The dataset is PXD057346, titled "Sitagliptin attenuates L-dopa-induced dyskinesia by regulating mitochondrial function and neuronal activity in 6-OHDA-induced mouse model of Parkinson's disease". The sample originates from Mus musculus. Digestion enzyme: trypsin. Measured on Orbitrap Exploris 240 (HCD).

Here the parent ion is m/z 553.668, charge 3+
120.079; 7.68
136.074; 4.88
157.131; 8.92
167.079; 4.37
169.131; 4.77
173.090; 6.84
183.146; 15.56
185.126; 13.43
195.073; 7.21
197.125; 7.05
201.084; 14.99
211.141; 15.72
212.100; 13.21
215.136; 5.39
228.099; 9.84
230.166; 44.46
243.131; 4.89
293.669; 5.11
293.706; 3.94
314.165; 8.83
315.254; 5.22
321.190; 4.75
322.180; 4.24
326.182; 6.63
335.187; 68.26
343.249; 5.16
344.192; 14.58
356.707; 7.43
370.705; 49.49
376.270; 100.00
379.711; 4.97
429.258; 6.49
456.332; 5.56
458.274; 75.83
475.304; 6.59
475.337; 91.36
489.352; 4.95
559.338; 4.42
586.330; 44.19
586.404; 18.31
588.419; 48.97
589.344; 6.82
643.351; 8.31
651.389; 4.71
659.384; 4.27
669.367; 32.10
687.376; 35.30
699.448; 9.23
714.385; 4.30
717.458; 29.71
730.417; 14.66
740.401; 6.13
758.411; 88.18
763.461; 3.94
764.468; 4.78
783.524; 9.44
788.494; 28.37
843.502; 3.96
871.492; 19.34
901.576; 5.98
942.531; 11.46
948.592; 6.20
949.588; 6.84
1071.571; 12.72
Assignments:
157.131,int(AL-CO)
173.090,int(TA)
185.126,int(AL)
201.084,int(AE)
215.136,int(EL-CO)
230.166,whole tag
243.131,int(EL)
293.669,b2++
314.165,int(LAE)
335.187,b3-H2O++
344.192,b3++
370.705,b4-H2O++
376.270,y1
379.711,b4++
458.274,b1
475.337,y2
586.330,b2
588.419,y3
659.384,a3
669.367,b3-H2O
687.376,b3
699.448,y4-H2O
717.458,y4
730.417,a4
740.401,b4-H2O
758.411,b4
788.494,y5
843.502,a5
871.492,b5
901.576,y6
942.531,b6
1071.571,b7
Proposed peptides:
#1 (+229.16)-K(+100.02)QTALAELVK(+229.16), 90%
Mods: a TMT 6/10/11-plex tag on the N-terminus, succinylation on K1 and a TMT 6/10/11-plex tag on K10; Elemental formula: C69[13C]8H133N15[15N]2O22; Theoretical neutral mass: 1658.0020 Da; Cleavages seen: 9 of 9; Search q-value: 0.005; Protein's organism: Mus musculus; Neutral mass: 1657.982 Da; Order not shown by the fragments: none